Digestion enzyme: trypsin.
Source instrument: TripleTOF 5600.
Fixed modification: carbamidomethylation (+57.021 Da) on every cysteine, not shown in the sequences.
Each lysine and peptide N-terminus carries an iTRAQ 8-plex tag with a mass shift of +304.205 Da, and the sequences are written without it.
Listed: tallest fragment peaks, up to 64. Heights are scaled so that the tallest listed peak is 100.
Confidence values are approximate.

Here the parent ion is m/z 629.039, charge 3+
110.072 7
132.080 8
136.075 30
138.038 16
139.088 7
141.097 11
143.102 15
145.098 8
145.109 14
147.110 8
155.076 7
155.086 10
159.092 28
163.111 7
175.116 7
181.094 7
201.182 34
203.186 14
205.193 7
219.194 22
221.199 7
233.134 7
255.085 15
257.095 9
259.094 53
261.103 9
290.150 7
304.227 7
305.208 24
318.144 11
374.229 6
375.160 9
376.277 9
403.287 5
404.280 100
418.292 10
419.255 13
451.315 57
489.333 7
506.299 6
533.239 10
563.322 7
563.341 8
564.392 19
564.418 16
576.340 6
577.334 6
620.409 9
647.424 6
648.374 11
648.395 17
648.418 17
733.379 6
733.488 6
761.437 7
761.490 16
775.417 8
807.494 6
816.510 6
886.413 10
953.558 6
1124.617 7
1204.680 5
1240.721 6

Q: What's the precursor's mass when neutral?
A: With 1.00728 as the proton mass, (m/z − 1.00728) × 3 = 1884.095 Da.

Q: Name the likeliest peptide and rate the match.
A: VPFIPGYGWIK (99%)

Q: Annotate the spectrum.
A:
136.075,immonium Y
159.092,immonium W
305.208,cleaved tag
318.144,int PGY
375.160,int PGYG
376.277,a1+
404.280,b1+
451.315,y1+
564.392,y2+
620.409,a3+
648.395,b3+
733.488,a4+
761.490,b4+
807.494,y4+
1124.617,y7+

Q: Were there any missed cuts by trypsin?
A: None.